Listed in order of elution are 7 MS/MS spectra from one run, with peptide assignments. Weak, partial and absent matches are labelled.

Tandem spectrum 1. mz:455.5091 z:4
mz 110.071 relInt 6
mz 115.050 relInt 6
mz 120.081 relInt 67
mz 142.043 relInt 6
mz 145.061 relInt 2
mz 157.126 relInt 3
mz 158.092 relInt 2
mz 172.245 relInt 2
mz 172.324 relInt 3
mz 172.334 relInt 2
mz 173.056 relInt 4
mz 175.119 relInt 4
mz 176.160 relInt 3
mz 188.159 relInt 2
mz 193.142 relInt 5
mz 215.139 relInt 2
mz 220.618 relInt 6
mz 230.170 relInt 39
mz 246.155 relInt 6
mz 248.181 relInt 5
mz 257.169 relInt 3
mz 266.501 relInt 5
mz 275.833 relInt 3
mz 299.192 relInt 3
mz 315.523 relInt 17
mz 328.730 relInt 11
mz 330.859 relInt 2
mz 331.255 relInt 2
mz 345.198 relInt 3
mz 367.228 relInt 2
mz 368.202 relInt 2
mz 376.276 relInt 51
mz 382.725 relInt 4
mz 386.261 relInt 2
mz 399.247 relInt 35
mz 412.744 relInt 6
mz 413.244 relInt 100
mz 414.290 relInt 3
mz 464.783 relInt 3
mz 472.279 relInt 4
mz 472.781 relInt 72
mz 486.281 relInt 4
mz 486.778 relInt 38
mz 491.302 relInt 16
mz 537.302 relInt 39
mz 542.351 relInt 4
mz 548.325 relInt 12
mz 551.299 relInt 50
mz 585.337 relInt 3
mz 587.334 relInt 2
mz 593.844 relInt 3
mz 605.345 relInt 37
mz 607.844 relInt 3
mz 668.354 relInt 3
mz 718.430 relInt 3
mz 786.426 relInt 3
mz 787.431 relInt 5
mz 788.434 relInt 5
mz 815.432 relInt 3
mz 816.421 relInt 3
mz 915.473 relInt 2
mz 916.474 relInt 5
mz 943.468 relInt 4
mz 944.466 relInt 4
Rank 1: RC[+71.0371]K[+229.1629]HFELGGDK[+229.1629]
Chance of being right: 85%
Lower-ranked matches: none of these, 15%
Peak assignments:
413.244 b4^2
120.081 Imm-F
376.276 y1
551.299 b6^2
230.170 intact tag
486.778 b5^2
605.345 y4
491.302 y2
548.325 y3
110.071 Imm-H
246.155 y2^2
115.050 internal GG
173.056 internal GD
718.430 y5
275.833 b4^3
607.844 b7^2
145.061 internal GD-CO
587.334 y4-H2O

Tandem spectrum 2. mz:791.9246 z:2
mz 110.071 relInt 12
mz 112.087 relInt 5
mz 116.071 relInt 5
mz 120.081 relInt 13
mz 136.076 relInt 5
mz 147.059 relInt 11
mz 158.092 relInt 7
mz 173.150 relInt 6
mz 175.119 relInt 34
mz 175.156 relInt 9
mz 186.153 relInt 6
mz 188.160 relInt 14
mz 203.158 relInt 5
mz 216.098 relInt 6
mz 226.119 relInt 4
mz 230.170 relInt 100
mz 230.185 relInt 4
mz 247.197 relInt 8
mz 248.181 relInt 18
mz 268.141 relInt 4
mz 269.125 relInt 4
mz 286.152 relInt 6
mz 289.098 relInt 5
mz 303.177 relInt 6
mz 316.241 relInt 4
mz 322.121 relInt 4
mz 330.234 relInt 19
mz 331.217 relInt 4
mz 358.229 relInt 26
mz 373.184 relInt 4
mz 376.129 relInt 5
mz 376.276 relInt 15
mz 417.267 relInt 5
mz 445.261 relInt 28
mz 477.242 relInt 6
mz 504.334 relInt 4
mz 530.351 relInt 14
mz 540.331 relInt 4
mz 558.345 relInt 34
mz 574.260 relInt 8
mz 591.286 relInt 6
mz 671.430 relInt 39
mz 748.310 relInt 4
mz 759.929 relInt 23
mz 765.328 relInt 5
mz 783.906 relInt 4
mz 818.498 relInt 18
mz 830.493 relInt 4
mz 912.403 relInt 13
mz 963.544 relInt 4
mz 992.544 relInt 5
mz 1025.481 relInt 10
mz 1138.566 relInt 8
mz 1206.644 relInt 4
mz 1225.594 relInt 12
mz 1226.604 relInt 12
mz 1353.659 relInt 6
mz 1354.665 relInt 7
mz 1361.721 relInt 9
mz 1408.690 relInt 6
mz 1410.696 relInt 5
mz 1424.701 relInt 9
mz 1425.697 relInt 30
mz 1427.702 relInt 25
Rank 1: [+229.1629]-QSIIFC[+71.0371]NSSQR
Chance of being right: 90%
Peak assignments:
230.170 intact tag
671.430 b4
175.119 y1
558.345 b3
445.261 b2
358.229 b1
330.234 a1
818.498 b5
530.351 a3
912.403 y7
120.081 Imm-F
1226.604 y10 M+1
1225.594 y10
1025.481 y8
574.260 y5-NH3
1138.566 y9
158.092 y1-NH3
286.152 y2-NH3
303.177 y2
477.242 y4
216.098 internal SQ
591.286 y5
289.098 internal C[+71.0371]N
417.267 a2
765.328 y6
112.087 Imm-R-NH3
992.544 b6
376.129 internal C[+71.0371]NS
373.184 y3-NH3
540.331 b3-H2O
322.121 internal FC[+71.0371]
748.310 y6-NH3

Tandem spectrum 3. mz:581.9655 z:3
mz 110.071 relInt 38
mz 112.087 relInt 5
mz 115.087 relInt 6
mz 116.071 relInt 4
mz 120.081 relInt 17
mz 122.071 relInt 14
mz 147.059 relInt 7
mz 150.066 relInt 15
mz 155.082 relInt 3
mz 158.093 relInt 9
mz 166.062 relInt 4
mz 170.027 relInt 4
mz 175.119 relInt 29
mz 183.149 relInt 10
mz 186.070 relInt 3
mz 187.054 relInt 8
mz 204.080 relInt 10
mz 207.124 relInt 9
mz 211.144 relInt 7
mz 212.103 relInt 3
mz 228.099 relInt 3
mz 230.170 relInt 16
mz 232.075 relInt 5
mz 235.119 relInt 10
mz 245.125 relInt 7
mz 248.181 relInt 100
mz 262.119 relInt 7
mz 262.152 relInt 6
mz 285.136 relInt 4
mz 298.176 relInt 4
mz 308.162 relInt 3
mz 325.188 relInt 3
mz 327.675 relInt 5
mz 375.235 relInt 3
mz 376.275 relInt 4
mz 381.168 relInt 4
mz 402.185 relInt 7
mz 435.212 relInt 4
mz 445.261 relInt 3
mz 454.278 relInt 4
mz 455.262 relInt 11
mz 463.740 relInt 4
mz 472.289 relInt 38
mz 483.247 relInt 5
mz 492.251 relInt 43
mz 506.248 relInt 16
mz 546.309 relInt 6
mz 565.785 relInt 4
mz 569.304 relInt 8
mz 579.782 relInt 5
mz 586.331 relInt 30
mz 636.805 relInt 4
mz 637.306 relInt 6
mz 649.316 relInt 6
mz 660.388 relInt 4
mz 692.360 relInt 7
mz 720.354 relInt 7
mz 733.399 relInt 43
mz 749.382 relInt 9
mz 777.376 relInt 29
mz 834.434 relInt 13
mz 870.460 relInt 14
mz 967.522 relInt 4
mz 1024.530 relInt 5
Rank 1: [+229.1629]-GC[+71.0371]TSAGPHFNPLSR
Chance of being right: 90%
Peak assignments:
733.399 y6
472.289 y4
110.071 Imm-H
586.331 y5
175.119 y1
777.376 b6
120.081 Imm-F
506.248 b8^2
230.170 intact tag
870.460 y7
455.262 y4-NH3
183.149 internal PL-CO
235.119 internal PH
158.093 y1-NH3
207.124 internal PH-CO
749.382 a6
569.304 y5-NH3
720.354 b5
245.125 y2-NH3
262.119 internal FN
211.144 internal PL
692.360 a5
262.152 y2
649.316 b4
637.306 b10^2 M+1
112.087 Imm-R-NH3
1024.530 y9
579.782 b9^2
636.805 b10^2
285.136 internal HF
298.176 internal PLS
454.278 y4-H2O
375.235 y3
155.082 internal GP
325.188 internal NPL
212.103 internal NP

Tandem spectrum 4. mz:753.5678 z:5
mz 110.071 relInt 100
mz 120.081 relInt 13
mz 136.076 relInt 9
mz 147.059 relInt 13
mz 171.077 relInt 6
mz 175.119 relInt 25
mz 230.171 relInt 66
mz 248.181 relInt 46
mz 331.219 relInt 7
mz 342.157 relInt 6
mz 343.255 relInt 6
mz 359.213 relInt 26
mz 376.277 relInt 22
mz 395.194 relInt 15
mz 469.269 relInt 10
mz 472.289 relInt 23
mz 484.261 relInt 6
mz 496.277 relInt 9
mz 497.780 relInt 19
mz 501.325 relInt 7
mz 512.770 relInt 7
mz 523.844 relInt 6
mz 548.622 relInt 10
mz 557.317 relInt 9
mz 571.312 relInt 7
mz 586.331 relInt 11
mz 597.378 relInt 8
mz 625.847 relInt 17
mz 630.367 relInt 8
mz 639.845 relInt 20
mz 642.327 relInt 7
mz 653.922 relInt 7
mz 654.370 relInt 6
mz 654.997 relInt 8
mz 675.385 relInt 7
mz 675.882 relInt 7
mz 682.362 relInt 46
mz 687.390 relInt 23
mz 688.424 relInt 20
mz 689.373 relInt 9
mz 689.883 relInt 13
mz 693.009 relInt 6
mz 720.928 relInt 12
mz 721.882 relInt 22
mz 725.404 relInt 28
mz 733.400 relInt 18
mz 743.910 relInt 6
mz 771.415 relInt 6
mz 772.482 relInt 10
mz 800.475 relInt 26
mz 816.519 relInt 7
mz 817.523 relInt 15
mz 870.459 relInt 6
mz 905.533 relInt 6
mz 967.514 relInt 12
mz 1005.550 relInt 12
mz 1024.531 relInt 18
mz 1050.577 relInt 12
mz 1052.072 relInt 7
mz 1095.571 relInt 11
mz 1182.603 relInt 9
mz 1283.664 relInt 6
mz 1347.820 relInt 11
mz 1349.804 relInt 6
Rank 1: [+229.1629]-GLTEGLHGFHVHEFGDNTAGC[+71.0371]TSAGPHFNPLSR via the M+1 peak
Chance of being right: 85%
Lower-ranked matches: none of these, 15%
Peak assignments:
110.071 Imm-H
230.171 intact tag
800.475 b6
175.119 y1
472.289 y4
687.390 b5
639.845 b10^2
497.780 b8^2
1024.531 y9
733.400 y6
120.081 Imm-F
967.514 y8
586.331 y5
1095.571 y10
772.482 a6
548.622 b13^3
469.269 b7^2
689.373 b11^2
1182.603 y11
654.997 b16^3
630.367 b4
571.312 b9^2
642.327 y12^2
512.770 y9^2
501.325 b3
484.261 y8^2
1283.664 y12
342.157 internal HGF
870.459 y7
693.009 b17^3

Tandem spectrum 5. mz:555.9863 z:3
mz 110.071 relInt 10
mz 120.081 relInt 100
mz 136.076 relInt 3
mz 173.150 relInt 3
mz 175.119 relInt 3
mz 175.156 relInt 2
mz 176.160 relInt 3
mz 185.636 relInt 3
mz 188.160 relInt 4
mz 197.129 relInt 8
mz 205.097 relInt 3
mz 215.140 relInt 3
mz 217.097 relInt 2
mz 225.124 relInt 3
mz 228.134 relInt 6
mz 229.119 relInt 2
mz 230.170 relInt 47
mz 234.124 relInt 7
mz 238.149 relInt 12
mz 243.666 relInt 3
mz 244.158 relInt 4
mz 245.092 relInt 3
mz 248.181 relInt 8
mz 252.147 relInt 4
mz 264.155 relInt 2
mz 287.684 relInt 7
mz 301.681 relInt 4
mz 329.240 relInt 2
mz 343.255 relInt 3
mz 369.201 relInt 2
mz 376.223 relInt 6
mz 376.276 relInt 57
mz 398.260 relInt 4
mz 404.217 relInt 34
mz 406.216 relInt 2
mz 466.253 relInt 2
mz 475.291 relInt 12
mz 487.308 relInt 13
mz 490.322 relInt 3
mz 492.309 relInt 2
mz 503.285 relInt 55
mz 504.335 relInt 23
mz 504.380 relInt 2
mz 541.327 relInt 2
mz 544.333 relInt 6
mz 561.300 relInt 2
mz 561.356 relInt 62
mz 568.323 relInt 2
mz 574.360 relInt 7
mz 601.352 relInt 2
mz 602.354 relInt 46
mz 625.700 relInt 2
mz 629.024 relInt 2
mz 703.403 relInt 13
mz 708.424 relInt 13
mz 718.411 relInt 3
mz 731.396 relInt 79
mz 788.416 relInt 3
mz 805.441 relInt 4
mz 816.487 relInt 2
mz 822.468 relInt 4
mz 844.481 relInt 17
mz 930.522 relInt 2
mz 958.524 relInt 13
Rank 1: [+229.1629]-C[+71.0371]VVELNFGQK[+229.1629]
Chance of being right: 90%
Peak assignments:
120.081 Imm-F
731.396 b4
561.356 y3
376.276 y1
503.285 b2
230.170 intact tag
602.354 b3
404.217 b1
504.335 y2
844.481 b5
487.308 y2-NH3
703.403 a4
958.524 b6
708.424 y4
475.291 a2
574.360 a3
376.223 a1
228.134 internal LN
544.333 y3-NH3
805.441 y5-NH3
244.158 y2-NH3^2
822.468 y5
205.097 internal FG
229.119 internal VE
816.487 a5

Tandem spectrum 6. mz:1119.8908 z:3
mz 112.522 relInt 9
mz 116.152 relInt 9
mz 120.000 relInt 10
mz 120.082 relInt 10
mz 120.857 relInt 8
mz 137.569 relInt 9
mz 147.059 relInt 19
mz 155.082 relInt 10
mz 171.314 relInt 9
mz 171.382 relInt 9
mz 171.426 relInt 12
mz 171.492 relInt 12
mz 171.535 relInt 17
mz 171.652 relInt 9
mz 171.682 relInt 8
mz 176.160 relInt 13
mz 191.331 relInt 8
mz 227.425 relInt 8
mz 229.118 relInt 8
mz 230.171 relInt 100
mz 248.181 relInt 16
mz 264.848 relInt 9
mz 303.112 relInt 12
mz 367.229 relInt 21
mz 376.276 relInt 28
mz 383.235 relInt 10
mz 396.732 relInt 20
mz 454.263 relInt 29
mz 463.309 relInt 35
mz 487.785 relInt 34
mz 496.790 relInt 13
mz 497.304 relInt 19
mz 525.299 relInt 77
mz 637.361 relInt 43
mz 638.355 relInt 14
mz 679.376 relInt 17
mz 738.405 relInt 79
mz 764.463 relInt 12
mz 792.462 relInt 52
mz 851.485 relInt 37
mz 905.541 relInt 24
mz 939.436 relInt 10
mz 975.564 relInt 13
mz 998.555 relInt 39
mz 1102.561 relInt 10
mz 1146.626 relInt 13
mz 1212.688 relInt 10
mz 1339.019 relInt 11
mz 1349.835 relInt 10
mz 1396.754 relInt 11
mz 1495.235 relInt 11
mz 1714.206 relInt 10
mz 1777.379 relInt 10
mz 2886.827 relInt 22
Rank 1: [+229.1629]-HSAPGLLSMANSGPSTN[+0.9840]GC[+71.0371]QFFITC[+71.0371]SK[+229.1629] via the M+1 peak
Chance of being right: 65%
Lower-ranked matches: [+229.1629]-HSAPGLLSMAN[+0.9840]SGPSTNGC[+71.0371]QFFITC[+71.0371]SK[+229.1629] via the M+1 peak, 15%; none of these, 20%
Peak assignments for the first candidate:
230.171 intact tag
738.405 y4
525.299 b3
792.462 b6
637.361 y3
998.555 y6
851.485 y5
463.309 y2
487.785 b8-H2O^2
454.263 b2
376.276 y1
905.541 b7
367.229 b1
396.732 b6^2
497.304 a3
679.376 b5
496.790 b8^2
764.463 a6
303.112 internal C[+71.0371]Q
120.082 Imm-F
155.082 internal PG

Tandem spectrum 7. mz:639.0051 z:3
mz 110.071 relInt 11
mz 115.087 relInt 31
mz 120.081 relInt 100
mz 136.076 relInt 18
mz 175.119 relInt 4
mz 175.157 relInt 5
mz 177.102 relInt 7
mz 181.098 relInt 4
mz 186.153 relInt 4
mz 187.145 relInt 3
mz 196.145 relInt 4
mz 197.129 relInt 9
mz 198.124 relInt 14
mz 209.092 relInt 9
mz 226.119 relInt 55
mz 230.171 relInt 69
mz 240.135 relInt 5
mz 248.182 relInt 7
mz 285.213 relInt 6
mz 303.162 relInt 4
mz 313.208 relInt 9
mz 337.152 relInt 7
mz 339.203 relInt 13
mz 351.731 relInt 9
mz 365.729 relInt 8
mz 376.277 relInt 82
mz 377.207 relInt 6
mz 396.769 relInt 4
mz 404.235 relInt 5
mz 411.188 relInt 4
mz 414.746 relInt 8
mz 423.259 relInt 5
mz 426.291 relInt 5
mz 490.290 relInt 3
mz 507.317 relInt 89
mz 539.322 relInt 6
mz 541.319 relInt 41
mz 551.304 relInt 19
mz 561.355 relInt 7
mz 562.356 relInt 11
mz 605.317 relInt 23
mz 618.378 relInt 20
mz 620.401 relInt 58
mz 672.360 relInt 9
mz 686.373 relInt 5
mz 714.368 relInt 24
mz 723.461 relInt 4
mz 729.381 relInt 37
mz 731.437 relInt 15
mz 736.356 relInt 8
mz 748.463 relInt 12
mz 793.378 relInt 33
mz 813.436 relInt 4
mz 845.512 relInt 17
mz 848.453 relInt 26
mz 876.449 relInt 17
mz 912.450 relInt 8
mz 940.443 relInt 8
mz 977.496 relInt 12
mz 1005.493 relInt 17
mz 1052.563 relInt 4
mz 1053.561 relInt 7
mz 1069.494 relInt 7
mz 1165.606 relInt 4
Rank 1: (+229.16)-M(+15.99)LDMGFEPQIMK(+229.16) via the M+1 peak
Chance of being right: 99%
Elemental formula: C79[13C]8H142N16[15N]2O23S3
Peak assignments:
120.081 Imm-F
507.317 y2
376.277 y1
230.171 intact tag
620.401 y3
226.119 internal PQ
541.319 b3-CH4SO
729.381 b5-CH4SO
793.378 b5
605.317 b3
1005.493 b7-CH4SO
845.512 y5
876.449 b6-CH4SO
731.437 y4-NH3
198.124 internal PQ-CO
339.203 internal PQI
748.463 y4
672.360 b4-CH4SO
940.443 b6
912.450 a6
736.356 b4
414.746 y5-NH3^2
1069.494 b7
377.207 b1
426.291 b2-CH4SO
423.259 y5^2
490.290 b2

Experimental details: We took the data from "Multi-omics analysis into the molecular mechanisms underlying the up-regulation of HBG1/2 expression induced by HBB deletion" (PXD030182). Sample from Homo sapiens. The sample: strain: HUDEP2; material: cells; mixed conditions: wild type and HBB knockout. Proteins were digested with trypsin. Which instrument and fragmentation? LTQ Orbitrap and HCD.